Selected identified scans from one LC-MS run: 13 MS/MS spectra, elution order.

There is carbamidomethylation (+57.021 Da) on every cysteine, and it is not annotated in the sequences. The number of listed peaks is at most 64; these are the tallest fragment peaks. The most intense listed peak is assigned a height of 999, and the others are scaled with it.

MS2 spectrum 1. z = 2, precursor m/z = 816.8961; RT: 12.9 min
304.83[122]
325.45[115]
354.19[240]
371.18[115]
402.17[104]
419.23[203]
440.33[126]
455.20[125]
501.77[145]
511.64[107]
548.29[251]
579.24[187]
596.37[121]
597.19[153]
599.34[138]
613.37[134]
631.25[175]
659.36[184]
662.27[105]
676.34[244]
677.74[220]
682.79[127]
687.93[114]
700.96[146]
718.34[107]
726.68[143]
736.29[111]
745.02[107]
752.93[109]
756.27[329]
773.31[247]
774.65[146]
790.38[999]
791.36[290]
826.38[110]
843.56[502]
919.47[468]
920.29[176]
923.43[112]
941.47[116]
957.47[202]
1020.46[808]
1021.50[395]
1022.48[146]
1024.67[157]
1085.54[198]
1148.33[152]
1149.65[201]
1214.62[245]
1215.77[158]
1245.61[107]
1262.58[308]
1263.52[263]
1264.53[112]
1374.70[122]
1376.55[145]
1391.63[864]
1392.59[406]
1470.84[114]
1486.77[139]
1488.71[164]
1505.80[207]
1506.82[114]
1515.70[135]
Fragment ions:
- y7, 790.38
- y12, 1391.63
- y9, 1020.46
- b7, 843.56
- y8, 919.47
- y12 isotope, 1392.59
- y9 isotope, 1021.50
- y11, 1262.58
- y7 isotope, 791.36
- y11 isotope, 1263.52
- y5, 548.29
- b10, 1214.62
- y6, 676.34
- b3-NH3, 354.19
- y4, 419.23
- b8, 957.47
- b9, 1085.54
- y6-NH3, 659.36
- y8 isotope, 920.29
- b10 isotope, 1215.77
- b13, 1486.77
- b5, 613.37
- b5-NH3, 596.37
- b3, 371.18
- b7-NH3, 826.38
- y13++, 752.93
- y4-NH3, 402.17
Candidate peptides:
* KIENQTENQENSAK	0.99

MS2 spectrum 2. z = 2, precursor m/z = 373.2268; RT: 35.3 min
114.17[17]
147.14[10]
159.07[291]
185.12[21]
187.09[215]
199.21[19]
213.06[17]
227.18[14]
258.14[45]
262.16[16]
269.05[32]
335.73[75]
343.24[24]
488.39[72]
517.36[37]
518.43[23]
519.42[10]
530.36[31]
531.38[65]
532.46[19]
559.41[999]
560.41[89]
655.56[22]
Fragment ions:
- y5, 559.41
- a2, 159.07
- b2, 187.09
- y5 isotope, 560.41
- y4, 488.39
- b3, 258.14
- a4, 343.24
- y2, 262.16
- y1, 147.14
Candidate peptides:
* SVAIIDK	0.95

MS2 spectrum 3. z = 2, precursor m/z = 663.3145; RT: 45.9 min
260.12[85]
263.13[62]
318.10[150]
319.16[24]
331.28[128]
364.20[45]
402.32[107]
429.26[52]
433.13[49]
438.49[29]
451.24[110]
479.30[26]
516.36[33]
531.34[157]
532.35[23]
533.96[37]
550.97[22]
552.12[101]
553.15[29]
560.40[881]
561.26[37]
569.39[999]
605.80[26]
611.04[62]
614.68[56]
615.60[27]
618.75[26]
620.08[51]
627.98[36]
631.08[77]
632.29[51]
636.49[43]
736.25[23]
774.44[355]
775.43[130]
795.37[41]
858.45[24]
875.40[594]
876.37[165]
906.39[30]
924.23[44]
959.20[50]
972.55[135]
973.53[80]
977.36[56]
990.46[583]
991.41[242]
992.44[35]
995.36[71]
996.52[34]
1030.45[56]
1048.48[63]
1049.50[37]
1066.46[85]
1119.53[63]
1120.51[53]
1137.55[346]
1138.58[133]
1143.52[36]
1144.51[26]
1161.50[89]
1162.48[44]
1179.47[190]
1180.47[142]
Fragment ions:
- y10++, 569.39
- y10-H2O++, 560.40
- y8, 875.40
- y9, 990.46
- y7, 774.44
- y10, 1137.55
- y9 isotope, 991.41
- b11, 1179.47
- y8 isotope, 876.37
- y5, 531.34
- b3-H2O, 318.10
- b11 isotope, 1180.47
- y9-H2O, 972.55
- y10 isotope, 1138.58
- y7 isotope, 775.43
- y3, 331.28
- b4, 451.24
- y4, 402.32
- b5, 552.12
- b11-H2O, 1161.50
- b10, 1066.46
- y2, 260.12
- y9-H2O isotope, 973.53
- b9, 995.36
- y10-H2O, 1119.53
- b10-H2O, 1048.48
- b9-H2O, 977.36
- b4-H2O, 433.13
- b8, 924.23
- b7, 795.37
- b9 isotope, 996.52
- b8-H2O, 906.39
- b5 isotope, 553.15
- y8-NH3, 858.45
- y5 isotope, 532.35
Candidate peptides:
* STFDTDQEAAIK	0.99

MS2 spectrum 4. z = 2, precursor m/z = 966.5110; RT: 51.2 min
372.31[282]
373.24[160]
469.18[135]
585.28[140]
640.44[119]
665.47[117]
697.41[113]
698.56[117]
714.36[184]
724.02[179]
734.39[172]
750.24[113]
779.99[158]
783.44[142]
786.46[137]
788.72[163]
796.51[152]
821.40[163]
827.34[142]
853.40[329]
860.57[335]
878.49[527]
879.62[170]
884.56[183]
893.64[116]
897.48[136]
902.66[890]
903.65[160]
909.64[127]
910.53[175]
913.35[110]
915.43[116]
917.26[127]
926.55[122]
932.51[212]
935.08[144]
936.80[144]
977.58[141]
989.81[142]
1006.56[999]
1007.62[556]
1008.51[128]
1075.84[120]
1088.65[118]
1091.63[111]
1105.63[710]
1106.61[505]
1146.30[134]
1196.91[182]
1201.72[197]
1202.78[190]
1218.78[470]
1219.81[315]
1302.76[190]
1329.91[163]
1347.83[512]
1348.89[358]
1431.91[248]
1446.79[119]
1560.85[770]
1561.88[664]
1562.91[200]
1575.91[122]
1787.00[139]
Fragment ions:
- y8, 1006.56
- b13, 1560.85
- y9, 1105.63
- b13 isotope, 1561.88
- y8 isotope, 1007.62
- y11, 1347.83
- y9 isotope, 1106.61
- y10, 1218.78
- y11 isotope, 1348.89
- y14++, 853.40
- y10 isotope, 1219.81
- y3, 372.31
- b12, 1431.91
- y7-NH3, 932.51
- y10-NH3, 1201.72
- b11, 1302.76
- b6, 714.36
- y12++, 724.02
- y13++, 788.72
- b5, 585.28
- y6, 786.46
- b4-NH3, 469.18
- y13, 1575.91
- b8, 926.55
- y12, 1446.79
- y9-NH3, 1088.65
- y11-H2O++, 665.47
- b15++, 893.64
- b6-NH3, 697.41
Candidate peptides:
* LNEEVEIVGYREEPKK	0.99

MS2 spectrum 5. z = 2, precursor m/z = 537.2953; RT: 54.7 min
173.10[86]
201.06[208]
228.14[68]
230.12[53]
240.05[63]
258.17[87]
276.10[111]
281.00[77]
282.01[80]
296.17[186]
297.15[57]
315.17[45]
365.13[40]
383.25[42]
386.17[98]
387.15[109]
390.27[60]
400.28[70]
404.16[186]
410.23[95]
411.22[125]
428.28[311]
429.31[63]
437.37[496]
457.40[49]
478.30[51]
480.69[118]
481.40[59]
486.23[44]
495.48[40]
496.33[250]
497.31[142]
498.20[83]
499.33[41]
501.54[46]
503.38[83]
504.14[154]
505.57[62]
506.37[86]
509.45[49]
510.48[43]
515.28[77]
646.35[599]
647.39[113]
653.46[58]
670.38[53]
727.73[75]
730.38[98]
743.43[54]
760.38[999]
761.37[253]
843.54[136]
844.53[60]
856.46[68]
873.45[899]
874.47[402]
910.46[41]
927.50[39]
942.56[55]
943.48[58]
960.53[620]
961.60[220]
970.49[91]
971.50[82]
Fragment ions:
- y6, 760.38
- y7, 873.45
- y8, 960.53
- y5, 646.35
- y7++, 437.37
- y7 isotope, 874.47
- b4, 428.28
- y6 isotope, 761.37
- y8 isotope, 961.60
- b2, 201.06
- y3, 404.16
- b3-H2O, 296.17
- b4-NH3, 411.22
- y8++, 480.69
- y5 isotope, 647.39
- y2, 276.10
- y3-NH3, 387.15
- y3-H2O, 386.17
- b4-H2O, 410.23
- y2-H2O or y4-H2O++, 258.17
- a2, 173.10
- y4-H2O, 515.28
- a4, 400.28
- y7-NH3, 856.46
- b4 isotope, 429.31
- y8-NH3, 943.48
- b6-NH3, 653.46
- y8-H2O, 942.56
- y6-NH3, 743.43
- b6, 670.38
- b8-NH3, 910.46
- b8, 927.50
Candidate peptides:
* ISLNIEQEK	0.99

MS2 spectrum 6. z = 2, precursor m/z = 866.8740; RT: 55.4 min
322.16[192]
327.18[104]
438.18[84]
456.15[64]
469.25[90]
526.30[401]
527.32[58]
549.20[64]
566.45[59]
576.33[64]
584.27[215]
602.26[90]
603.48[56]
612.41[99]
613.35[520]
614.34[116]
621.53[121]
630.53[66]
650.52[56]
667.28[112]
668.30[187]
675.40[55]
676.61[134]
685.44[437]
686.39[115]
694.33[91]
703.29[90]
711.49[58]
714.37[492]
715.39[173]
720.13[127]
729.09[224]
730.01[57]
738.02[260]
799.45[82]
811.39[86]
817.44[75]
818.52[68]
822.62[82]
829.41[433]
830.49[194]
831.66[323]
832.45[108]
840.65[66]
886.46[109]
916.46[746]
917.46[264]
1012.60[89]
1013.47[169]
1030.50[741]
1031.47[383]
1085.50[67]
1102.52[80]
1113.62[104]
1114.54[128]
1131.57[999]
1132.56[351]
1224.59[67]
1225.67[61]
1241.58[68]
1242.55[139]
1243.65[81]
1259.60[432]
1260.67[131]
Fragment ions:
- y10, 1131.57
- y8, 916.46
- y9, 1030.50
- y5, 613.35
- y6, 714.37
- b6-H2O or y12-H2O++, 685.44
- y7, 829.41
- y11, 1259.60
- y4, 526.30
- y9 isotope, 1031.47
- y10 isotope, 1132.56
- y8 isotope, 917.46
- y13++, 738.02
- b5-H2O, 584.27
- y7 isotope, 830.49
- y2, 322.16
- y6 isotope, 715.39
- y9-NH3, 1013.47
- y11-NH3, 1242.55
- y11 isotope, 1260.67
- y10-NH3, 1114.54
- y5 isotope, 614.34
- b8-H2O, 886.46
- y12++, 694.33
- b6, 703.29
- b5, 602.26
- y3, 469.25
- y7-H2O, 811.39
- b7-H2O, 799.45
- y11-NH3 isotope, 1243.65
- b10-H2O, 1102.52
- b7, 817.44
- y11-H2O, 1241.58
- y11++, 630.53
- b4-H2O, 456.15
- y10++, 566.45
- y4 isotope, 527.32
- a6, 675.40
Candidate peptides:
* EESQQTNSDTSGFFR	0.99

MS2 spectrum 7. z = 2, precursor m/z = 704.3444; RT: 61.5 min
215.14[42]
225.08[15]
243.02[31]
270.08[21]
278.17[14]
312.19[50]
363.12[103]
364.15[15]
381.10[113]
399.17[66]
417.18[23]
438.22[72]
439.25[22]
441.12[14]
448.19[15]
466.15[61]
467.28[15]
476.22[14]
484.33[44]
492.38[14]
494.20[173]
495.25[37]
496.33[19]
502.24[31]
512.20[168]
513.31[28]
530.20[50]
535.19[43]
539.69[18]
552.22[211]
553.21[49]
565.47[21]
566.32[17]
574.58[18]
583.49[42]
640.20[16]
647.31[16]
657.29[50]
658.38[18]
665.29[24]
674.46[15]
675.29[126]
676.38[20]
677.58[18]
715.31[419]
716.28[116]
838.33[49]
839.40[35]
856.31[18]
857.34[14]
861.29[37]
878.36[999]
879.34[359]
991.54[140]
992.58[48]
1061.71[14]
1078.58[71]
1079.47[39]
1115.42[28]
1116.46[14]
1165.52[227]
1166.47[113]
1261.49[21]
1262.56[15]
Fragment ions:
- y6, 878.36
- y5, 715.31
- y6 isotope, 879.34
- y9, 1165.52
- y4, 552.22
- b5-H2O, 512.20
- y7, 991.54
- b6-H2O, 675.29
- y5 isotope, 716.28
- y9 isotope, 1166.47
- y3, 438.22
- y8, 1078.58
- b4-H2O, 399.17
- b5, 530.20
- b3-H2O, 312.19
- b7-H2O, 838.33
- y4 isotope, 553.21
- y7 isotope, 992.58
- y4-NH3, 535.19
- a2, 215.14
- y9++, 583.49
- y8 isotope, 1079.47
- y6-NH3, 861.29
- a5, 502.24
- b2, 243.02
- b9-H2O, 1115.42
- b5-H2O isotope, 513.31
- a6, 665.29
- b4, 417.18
- y3 isotope, 439.25
- b6-H2O isotope, 676.38
Candidate peptides:
* EISSLYYNYQK	0.99

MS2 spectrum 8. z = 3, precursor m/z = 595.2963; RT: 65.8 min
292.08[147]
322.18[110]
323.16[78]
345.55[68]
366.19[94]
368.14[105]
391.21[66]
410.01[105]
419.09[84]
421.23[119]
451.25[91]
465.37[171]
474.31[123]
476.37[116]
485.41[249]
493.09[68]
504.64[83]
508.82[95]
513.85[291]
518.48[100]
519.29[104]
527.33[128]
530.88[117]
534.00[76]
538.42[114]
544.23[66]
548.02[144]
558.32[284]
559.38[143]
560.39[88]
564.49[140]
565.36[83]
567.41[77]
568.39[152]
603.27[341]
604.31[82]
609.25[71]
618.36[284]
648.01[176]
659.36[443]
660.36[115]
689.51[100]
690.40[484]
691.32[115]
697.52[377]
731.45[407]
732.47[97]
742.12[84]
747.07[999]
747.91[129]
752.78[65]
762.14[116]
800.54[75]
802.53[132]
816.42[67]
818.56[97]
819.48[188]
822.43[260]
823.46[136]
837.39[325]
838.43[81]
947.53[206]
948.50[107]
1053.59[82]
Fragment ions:
- y13++, 747.07
- y6, 690.40
- b6, 731.45
- y5, 603.27
- y7, 837.39
- b5, 618.36
- b8, 947.53
- b14++ or y14-H2O++, 819.48
- b8-H2O++, 465.37
- b2, 292.08
- b9++, 548.02
- y9++, 527.33
- b8++, 474.31
- b13++, 762.14
- y6 isotope, 691.32
- b8 isotope, 948.50
- b7++, 410.01
- b4, 519.29
- b6 isotope, 732.47
- b7, 818.56
- b6++, 366.19
- y7++, 419.09
- y5 isotope, 604.31
- y9, 1053.59
- y7 isotope, 838.43
- b7-H2O, 800.54
- y6++, 345.55
- b13-H2O++, 752.78
Candidate peptides:
* KYQVVISEFSPEDDK	0.98

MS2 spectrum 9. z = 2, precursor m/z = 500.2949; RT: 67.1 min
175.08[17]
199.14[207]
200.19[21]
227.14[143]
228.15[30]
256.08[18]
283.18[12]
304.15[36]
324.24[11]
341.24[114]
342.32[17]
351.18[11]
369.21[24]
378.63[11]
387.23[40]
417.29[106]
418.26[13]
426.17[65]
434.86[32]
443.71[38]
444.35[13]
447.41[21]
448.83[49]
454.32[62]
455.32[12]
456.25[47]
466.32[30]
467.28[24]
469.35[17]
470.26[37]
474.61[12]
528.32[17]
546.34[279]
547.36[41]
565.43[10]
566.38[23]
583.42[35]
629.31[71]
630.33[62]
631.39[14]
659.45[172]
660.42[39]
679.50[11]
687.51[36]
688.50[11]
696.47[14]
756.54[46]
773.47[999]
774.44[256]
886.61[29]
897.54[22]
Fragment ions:
- y6, 773.47
- y4, 546.34
- y6 isotope, 774.44
- a2, 199.14
- y5, 659.45
- b2, 227.14
- b3, 341.24
- y3, 417.29
- b4, 454.32
- y4 isotope, 547.36
- y6++, 387.23
- y5 isotope, 660.42
- y7++, 443.71
- y2, 304.15
- b5, 583.42
- y7, 886.61
- b5-NH3, 566.38
- b6, 696.47
- y3 isotope, 418.26
- b4 isotope, 455.32
Candidate peptides:
* LINLEIER	0.99

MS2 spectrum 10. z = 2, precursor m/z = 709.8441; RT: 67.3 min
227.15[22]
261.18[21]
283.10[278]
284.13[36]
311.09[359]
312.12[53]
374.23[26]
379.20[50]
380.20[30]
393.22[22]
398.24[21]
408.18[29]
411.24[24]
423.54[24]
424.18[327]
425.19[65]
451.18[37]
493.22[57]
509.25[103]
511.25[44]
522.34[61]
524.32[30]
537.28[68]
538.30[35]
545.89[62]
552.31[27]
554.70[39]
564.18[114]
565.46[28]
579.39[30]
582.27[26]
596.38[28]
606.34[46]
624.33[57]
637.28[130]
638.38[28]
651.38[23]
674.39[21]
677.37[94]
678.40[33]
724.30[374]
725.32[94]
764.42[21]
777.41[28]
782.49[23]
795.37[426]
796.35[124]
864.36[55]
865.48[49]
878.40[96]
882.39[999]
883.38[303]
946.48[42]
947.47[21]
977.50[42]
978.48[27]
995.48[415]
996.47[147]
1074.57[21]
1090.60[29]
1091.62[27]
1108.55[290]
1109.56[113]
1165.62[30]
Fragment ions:
- y9, 882.39
- y8, 795.37
- y10, 995.48
- y7, 724.30
- b2, 311.09
- b3, 424.18
- y9 isotope, 883.38
- y11, 1108.55
- a2, 283.10
- y10 isotope, 996.47
- y6, 637.28
- y8 isotope, 796.35
- y11 isotope, 1109.56
- a4, 509.25
- b6-H2O, 677.37
- y7 isotope, 725.32
- b4, 537.28
- b3 isotope, 425.19
- y5, 522.34
- b5, 624.33
- y9-H2O, 864.36
- b5-H2O, 606.34
- y10-H2O, 977.50
- b6-H2O isotope, 678.40
- y11-H2O, 1090.60
- y4, 408.18
- y6 isotope, 638.38
- y8-H2O, 777.41
- a5, 596.38
- b7, 782.49
- y8++, 398.24
- b7-H2O, 764.42
Candidate peptides:
* YFLLSASDNSSSK	0.99

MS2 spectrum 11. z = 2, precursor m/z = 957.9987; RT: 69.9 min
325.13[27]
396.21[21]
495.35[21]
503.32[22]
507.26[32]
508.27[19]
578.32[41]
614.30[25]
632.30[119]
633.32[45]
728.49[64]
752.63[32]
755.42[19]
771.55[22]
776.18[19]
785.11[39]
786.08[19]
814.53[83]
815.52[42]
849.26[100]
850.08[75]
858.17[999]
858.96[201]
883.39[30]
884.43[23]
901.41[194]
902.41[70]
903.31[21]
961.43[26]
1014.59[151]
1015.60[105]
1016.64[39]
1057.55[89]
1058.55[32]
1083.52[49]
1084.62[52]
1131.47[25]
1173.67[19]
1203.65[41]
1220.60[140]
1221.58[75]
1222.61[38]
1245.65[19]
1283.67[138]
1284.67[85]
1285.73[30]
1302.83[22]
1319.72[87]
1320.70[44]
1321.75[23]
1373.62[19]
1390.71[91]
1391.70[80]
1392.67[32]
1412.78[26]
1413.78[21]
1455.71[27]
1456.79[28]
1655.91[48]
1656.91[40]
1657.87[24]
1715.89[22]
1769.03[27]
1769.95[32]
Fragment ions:
- y15++, 858.17
- y8, 901.41
- b9, 1014.59
- y10, 1220.60
- b12, 1283.67
- y5, 632.30
- b9 isotope, 1015.60
- y12, 1390.71
- y9, 1057.55
- y11, 1319.72
- b12 isotope, 1284.67
- y12 isotope, 1391.70
- y10 isotope, 1221.58
- y8 isotope, 902.41
- b15, 1655.91
- y5 isotope, 633.32
- y11 isotope, 1320.70
- y10-NH3, 1203.65
- b6-H2O, 578.32
- b15 isotope, 1656.91
- b5-H2O, 507.26
- y9 isotope, 1058.55
- y13++, 752.63
- b16 isotope, 1769.95
- y8-H2O, 883.39
- b16, 1769.03
- b13, 1412.78
- y5-H2O, 614.30
- y4, 503.32
- b13 isotope, 1413.78
- y12-NH3, 1373.62
Candidate peptides:
* SLPNLAVYRPGDENELK	0.99

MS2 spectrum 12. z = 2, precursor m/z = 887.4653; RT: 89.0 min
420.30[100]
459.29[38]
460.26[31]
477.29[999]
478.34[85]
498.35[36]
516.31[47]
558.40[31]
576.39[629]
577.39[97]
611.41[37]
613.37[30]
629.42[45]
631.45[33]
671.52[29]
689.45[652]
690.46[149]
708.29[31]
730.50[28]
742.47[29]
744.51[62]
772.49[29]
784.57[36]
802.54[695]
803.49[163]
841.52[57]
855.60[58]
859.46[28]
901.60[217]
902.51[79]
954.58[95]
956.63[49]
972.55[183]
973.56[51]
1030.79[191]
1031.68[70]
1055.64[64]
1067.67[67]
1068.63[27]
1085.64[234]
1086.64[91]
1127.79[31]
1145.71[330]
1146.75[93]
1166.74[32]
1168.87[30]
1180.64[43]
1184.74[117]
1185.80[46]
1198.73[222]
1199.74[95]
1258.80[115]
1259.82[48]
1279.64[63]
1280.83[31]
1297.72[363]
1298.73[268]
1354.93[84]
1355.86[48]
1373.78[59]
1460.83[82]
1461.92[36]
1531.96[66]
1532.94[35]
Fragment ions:
- y5, 477.29
- y8, 802.54
- y7, 689.45
- y6, 576.39
- b12, 1297.72
- y11, 1145.71
- b12 isotope, 1298.73
- b10, 1085.64
- b11, 1198.73
- y9, 901.60
- y10, 1030.79
- b9, 972.55
- y8 isotope, 803.49
- y7 isotope, 690.46
- y12, 1258.80
- y4, 420.30
- y6 isotope, 577.39
- b9-H2O, 954.58
- b11 isotope, 1199.74
- y11 isotope, 1146.75
- b10 isotope, 1086.64
- y5 isotope, 478.34
- b13, 1354.93
- y14, 1460.83
- y9 isotope, 902.51
- y10 isotope, 1031.68
- b10-H2O, 1067.67
- y15, 1531.96
- b7, 744.51
- y13, 1373.78
- b8-H2O, 855.60
- b9 isotope, 973.56
- y12 isotope, 1259.82
- b5, 516.31
- b6, 629.42
- b11-H2O, 1180.64
- y5-H2O, 459.29
- b6-H2O, 611.41
- y8-H2O, 784.57
- y14 isotope, 1461.92
- b5-H2O, 498.35
- y15 isotope, 1532.94
- y6-H2O, 558.40
- y11-H2O, 1127.79
- y7-H2O, 671.52
Candidate peptides:
* IEASDLDEVLLVGGSTR	0.99

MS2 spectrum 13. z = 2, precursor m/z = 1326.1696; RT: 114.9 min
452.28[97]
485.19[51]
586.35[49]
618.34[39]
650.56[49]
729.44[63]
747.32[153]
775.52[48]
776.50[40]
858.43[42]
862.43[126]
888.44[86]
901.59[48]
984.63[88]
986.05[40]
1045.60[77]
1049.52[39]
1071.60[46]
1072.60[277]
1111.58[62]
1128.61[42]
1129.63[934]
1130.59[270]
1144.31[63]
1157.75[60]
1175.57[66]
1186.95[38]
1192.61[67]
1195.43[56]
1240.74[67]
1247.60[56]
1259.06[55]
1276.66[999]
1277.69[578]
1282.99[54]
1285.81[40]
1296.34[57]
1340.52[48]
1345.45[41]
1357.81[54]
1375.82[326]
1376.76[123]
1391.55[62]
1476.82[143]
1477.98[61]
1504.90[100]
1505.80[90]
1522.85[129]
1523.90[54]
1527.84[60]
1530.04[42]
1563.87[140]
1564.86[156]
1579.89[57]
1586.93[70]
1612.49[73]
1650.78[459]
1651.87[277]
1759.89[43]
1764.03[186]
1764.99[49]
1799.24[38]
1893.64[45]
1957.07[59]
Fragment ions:
- y11 or b12, 1276.66
- y10, 1129.63
- y15, 1650.78
- y12 or b13, 1375.82
- y15 isotope, 1651.87
- y9, 1072.60
- y10 isotope, 1130.59
- y16, 1764.03
- y14 isotope, 1564.86
- y6, 747.32
- y13, 1476.82
- y14, 1563.87
- b14, 1522.85
- y7, 862.43
- b14-H2O, 1504.90
- b9-NH3, 984.63
- b8, 888.44
- b11, 1175.57
- y6-H2O, 729.44
- y10-H2O, 1111.58
- y13 isotope, 1477.98
- b11-H2O, 1157.75
- b15, 1579.89
- b14 isotope, 1523.90
- b5-H2O, 586.35
- y16 isotope, 1764.99
- b7, 775.52
- b10-NH3, 1071.60
- y5, 618.34
Candidate peptides:
* FLDIDGNLLSSTVFGPIDETNDIR	0.99

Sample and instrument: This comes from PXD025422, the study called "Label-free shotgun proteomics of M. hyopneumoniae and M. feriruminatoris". Species in the dataset: Mesomycoplasma hyopneumoniae 232 and Mycoplasma feriruminatoris. Conditions of this sample: strain: 232; material: cells; medium: Hayflick medium without glucose with 0.5% sodium pyruvate; time: 48 h growth. Enzyme used for proteolysis: trypsin. Which instrument and fragmentation? LTQ Orbitrap Velos and CID. Fragment tolerance: 0.5 m/z.